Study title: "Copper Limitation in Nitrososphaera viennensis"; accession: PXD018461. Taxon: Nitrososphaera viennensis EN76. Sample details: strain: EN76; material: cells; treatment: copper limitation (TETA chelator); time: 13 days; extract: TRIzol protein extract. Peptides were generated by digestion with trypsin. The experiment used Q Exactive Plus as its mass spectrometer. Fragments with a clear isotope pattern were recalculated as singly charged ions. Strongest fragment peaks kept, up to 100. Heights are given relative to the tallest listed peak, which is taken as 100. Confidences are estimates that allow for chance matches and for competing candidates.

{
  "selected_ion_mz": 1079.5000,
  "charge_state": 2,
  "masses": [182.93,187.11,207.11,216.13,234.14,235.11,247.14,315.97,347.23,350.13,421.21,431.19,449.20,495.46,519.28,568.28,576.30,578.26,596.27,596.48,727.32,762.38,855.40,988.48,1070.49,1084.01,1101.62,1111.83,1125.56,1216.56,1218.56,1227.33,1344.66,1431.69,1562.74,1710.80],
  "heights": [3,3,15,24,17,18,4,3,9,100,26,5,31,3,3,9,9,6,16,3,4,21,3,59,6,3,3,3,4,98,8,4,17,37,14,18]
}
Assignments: 234.14 is y2 +SK, 347.23 is y3 +L, 519.28 is y5 +GD, 576.30 is y6 +G, 762.38 is y7 +W, 988.48 is y9 +PE, 1216.56 is y11 +PM, 1344.66 is y12 +K, 1431.69 is y13 +S, 1562.74 is y14 +M, 855.40 is y15²⁺ +F, 235.11 is b2 +SF, 350.13 is b3 +D, 449.20 is b4 +V, 596.27 is b5 +F, 727.32 is b6 +M, 216.13 is y2-H2O, 431.19 is b4-H2O, 578.26 is b5-H2O, 207.11 is a2, 421.21 is a4, 568.28 is a5, 1070.49 is precursor-H2O²⁺, 247.14 is internal-VF
Candidates: {"SFDVFMSKPMPEWGGDLSK": "99%"}
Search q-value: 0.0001